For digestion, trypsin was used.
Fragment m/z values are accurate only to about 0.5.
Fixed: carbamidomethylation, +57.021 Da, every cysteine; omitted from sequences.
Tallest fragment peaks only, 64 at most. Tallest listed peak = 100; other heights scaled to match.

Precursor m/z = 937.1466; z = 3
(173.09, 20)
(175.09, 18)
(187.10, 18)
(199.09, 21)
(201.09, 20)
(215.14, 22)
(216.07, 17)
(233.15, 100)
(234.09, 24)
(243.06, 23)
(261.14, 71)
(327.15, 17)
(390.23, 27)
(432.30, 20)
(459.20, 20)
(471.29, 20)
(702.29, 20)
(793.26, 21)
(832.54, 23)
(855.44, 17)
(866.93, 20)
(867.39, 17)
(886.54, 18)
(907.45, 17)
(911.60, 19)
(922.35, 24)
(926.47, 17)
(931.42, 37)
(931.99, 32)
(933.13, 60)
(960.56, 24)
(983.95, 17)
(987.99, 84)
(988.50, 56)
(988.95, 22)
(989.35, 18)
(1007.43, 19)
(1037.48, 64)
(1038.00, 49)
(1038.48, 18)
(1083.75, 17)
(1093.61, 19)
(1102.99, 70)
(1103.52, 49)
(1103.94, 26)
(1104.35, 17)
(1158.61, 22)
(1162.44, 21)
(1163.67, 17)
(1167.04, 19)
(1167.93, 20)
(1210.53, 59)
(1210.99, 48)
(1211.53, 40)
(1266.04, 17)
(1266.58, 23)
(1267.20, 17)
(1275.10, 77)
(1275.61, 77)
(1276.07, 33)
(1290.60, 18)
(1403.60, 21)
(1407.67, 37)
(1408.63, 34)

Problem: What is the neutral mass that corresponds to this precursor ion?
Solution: The m/z less the proton mass (1.00728), all multiplied by 3, is 2808.418 Da.

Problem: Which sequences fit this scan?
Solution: {"FLESQMVIEESILQSDKALTDREK": "99%"}

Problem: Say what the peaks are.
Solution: y3 at 432.30; y7 at 832.54; y8 at 960.56; y10 at 1162.44; y11 at 1290.60; y12 at 1403.60; y12++ at 702.29; y15++ at 866.93; y17++ at 987.99; y18++ at 1037.48; y19++ at 1102.99; y20++ at 1167.04; y21++ at 1210.53; y22++ at 1275.10; b2 at 261.14; b3 at 390.23; b2-H2O at 243.06; b4-H2O at 459.20; a2 at 233.15